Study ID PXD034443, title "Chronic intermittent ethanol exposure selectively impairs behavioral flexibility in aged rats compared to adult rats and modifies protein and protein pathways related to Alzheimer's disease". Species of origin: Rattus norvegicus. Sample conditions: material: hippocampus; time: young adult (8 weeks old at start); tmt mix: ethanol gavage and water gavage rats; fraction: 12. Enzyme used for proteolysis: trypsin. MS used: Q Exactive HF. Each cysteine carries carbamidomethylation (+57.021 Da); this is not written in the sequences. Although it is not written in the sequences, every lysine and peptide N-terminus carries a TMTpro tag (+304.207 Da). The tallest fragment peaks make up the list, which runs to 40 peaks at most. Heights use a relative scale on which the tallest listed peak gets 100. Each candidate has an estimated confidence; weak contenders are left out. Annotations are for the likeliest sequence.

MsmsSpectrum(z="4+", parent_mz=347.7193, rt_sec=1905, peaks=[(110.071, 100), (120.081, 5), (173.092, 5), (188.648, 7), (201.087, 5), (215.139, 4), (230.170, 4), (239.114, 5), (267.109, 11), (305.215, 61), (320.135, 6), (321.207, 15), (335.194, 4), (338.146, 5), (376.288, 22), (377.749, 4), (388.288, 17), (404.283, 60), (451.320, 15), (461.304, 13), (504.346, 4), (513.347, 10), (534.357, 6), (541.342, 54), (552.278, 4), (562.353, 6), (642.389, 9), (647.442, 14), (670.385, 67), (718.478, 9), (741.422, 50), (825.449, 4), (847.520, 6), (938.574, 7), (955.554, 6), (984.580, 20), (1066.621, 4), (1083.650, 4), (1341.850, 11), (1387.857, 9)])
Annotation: [(110.071, "imm H"), (173.092, "internal EA-28"), (201.087, "internal EA"), (239.114, "internal HE-28"), (267.109, "internal HE"), (305.215, "intact tag"), (320.135, "internal HEA-18"), (338.146, "internal HEA"), (376.288, "a1"), (404.283, "b1"), (451.320, "y1"), (513.347, "a2"), (541.342, "b2"), (642.389, "a3"), (647.442, "y3"), (670.385, "b3"), (718.478, "y4"), (741.422, "b4"), (847.520, "y5"), (984.580, "y6"), (1387.857, "parent")]
Proposed peptide: VHEAVPK (confidence 99%)
Molecular formula: C51[13C]14H108N12[15N]4O16
Precursor error: +0.0 ppm
Backbone bonds with an ion: 5 of 6
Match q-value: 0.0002
Organism: Rattus norvegicus
Measured neutral mass: 1386.848 Da